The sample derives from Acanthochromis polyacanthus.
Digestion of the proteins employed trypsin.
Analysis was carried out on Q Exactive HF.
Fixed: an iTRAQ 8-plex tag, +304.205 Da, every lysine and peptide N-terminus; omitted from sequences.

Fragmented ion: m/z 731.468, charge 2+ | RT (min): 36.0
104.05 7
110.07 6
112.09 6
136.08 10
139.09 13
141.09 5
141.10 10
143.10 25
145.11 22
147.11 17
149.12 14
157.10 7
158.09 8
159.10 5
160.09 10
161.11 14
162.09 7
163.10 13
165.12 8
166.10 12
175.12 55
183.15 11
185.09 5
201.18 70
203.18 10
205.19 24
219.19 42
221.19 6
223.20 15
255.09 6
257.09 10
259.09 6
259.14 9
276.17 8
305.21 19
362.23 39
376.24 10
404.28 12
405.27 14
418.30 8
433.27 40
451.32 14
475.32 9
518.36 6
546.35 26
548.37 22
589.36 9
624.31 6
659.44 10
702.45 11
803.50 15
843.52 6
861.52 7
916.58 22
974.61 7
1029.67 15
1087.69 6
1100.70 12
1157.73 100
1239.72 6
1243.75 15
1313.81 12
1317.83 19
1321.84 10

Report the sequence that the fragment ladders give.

At charge 2+, a precursor m/z of 731.468 gives a neutral mass of 1460.921 Da.

Stepping through the y ions from the C-terminus, beginning from water plus a proton (19.018):
y1 175.12: +156.10 = R
y2 276.17: +101.05 = T
y(n) 702.45: +426.28 = a gap, left open
y(n) 803.50: +101.05 = T
y(n) 916.58: +113.08 = L/I
y(n) 1029.67: +113.09 = L/I
y(n) 1100.70: +71.03 = A
Step from the last y ion to MH+: 361.23 = G with the terminal +304.21

The b series is read from the N-terminus and starts from a proton (1.007):
b1 362.23: +361.22 = G with the terminal +304.21
b2 433.27: +71.04 = A
b3 546.35: +113.08 = L/I
b4 659.44: +113.09 = L/I
b6 861.52: +202.08 = tentatively A + M, or C + V, or T + T, order unknown
b7 974.61: +113.09 = L/I
b8 1087.69: +113.08 = L/I
Interval from the last b ion to the full peptide (MH+ less H2O): 356.23 = a gap, left open

Given the precursor mass, the b ion at 861.52 and the y ion at 702.45 break bonds that are 101.03 apart: T
Given the precursor mass, the b ion at 1087.69 and the y ion at 276.17 break bonds that are 99.08 apart: V

The sequence assigned to this spectrum is GAILTTLLVTR, and its computed mass is 1460.923 Da. Telling L from I takes more than these masses.

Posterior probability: 99%
Peak annotations: {"immonium R-NH3": 112.09, "y1-NH3": 158.09, "y1": 175.12, "y2-NH3": 259.14, "y2": 276.17, "cleaved tag": 305.21, "b1": 362.23, "a2": 405.27, "b2": 433.27, "a3": 518.36, "b3": 546.35, "b4": 659.44, "y6": 702.45, "y7": 803.50, "b6-H2O": 843.52, "b6": 861.52, "y8": 916.58, "b7": 974.61, "y9": 1029.67, "b8": 1087.69, "y10": 1100.70}